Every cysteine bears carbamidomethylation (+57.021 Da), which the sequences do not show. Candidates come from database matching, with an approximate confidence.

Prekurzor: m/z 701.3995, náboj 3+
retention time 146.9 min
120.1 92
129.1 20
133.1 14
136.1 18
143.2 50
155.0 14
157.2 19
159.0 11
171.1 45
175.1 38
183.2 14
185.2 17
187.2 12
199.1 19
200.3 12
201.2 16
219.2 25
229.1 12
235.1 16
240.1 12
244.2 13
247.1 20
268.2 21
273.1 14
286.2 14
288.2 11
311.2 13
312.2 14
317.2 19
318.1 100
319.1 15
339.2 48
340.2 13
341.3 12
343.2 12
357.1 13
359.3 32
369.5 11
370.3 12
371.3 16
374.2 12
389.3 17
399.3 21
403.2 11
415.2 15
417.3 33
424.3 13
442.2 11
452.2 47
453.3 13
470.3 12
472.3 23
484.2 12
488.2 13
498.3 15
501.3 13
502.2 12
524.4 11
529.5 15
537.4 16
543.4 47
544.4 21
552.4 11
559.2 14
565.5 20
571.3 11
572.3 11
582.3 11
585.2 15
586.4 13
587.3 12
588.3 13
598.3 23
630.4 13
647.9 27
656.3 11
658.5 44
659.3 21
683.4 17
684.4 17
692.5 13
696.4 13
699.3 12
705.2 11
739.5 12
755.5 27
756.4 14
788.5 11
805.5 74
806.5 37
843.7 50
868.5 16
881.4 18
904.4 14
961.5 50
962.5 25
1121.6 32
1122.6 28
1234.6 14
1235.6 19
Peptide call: AVFVPGLAILCGVFDALAIR
Assignment confidence: 99%
Modified residues: only the fixed ones; Chemical formula: C99H160N24O24S; Calculated monoisotopic mass: 2101.1758 Da; Precursor mass error: +0.4 ppm; Intensity explained: 46%; Bonds covered: 14 of 19; Measured neutral mass: 2101.177 Da; Stretches of unproven order: A1-V2, P5-A8, G12-V13
Peak identities: F immonium 120.1 | a2+ 143.2 | b2+ 171.1 | y1+ 175.1 | y2+ 288.2 | b3+ 318.1 | y3+ 359.3 | a4+ 389.3 | b4-H2O+ 399.3 | b4+ 417.3 | y4+ 472.3 | y5+ 543.4 | y5+ 13C 544.4 | b6+ or b11++ 571.3 | y6+ 658.5 | y6+ 13C 659.3 | b8+ 755.5 | b8+ 13C 756.4 | y7+ 805.5 | y7+ 13C 806.5 | y16++ 843.7 | b9+ 868.5 | y9+ 961.5 | y9+ 13C 962.5 | y10+ 1121.6 | y10+ 13C 1122.6

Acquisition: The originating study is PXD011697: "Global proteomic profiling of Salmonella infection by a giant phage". Sample from Salmonella phage SPN3US. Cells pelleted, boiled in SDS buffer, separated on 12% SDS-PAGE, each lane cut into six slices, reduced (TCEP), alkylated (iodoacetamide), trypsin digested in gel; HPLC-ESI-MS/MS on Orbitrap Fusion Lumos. The sample was digested using trypsin. MS instrument: Orbitrap Fusion Lumos. Fragment masses are of low resolution, good to about 0.5 m/z.